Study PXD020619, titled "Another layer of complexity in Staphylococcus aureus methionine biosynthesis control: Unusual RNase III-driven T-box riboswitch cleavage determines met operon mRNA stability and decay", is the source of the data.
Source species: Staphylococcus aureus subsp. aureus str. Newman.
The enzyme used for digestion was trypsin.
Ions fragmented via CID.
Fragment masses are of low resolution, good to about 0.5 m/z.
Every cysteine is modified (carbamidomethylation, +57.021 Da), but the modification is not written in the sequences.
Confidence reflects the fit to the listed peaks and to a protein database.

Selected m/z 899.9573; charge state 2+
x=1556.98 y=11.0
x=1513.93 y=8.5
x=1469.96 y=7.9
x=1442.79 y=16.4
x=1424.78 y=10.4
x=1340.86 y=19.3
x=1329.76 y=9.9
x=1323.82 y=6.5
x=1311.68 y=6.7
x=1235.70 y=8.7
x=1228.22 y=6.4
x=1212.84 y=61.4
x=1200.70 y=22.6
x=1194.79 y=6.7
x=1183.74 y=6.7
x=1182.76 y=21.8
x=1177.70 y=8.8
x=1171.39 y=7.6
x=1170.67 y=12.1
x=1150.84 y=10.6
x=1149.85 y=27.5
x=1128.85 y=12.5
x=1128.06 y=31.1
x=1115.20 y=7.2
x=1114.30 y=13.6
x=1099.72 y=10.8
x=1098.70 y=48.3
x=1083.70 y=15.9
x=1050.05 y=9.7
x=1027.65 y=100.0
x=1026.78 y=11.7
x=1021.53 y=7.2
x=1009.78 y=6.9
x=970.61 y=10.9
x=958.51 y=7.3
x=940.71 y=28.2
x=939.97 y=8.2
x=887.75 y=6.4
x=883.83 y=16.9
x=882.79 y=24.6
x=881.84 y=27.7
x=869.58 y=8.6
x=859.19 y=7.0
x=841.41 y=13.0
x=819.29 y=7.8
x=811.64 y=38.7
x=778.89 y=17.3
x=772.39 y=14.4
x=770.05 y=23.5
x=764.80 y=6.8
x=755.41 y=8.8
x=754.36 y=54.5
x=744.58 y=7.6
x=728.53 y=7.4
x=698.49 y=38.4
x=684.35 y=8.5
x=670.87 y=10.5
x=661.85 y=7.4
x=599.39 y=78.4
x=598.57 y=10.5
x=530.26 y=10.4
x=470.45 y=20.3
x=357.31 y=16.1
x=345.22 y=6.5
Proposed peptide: EISEQNASELVELATR[+10.0083]
Est. probability: 99%
Precursor mass error: +0.9 ppm
Matched intensity: 65%
Backbone bonds with an ion: 13 of 15
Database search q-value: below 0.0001
From protein: Acetyltransferase, GNAT family protein (NWMN_2271, A0A0H3KES1)
Species: Staphylococcus aureus
Observed mass: 1797.900 Da
Annotated peaks: 357.31 (y3) | 470.45 (y4) | 599.39 (y5) | 661.85 (y12-H2O²⁺) | 670.87 (y12²⁺) | 684.35 (b6-NH3) | 698.49 (y6) | 744.58 (a7) | 754.36 (b7-H2O) | 770.05 (y14-H2O²⁺) | 772.39 (b7) | 778.89 (y14²⁺) | 811.64 (y7) | 841.41 (b8-H2O) | 940.71 (y8) | 1009.78 (y9-H2O) | 1027.65 (y9) | 1098.70 (y10) | 1099.72 (y10 isotope) | 1194.79 (y11-H2O) | 1200.70 (b11) | 1212.84 (y11) | 1311.68 (b12-H2O) | 1323.82 (y12-NH3) | 1329.76 (b12) | 1340.86 (y12) | 1424.78 (b13-H2O) | 1442.79 (b13) | 1469.96 (y13) | 1513.93 (b14) | 1556.98 (y14)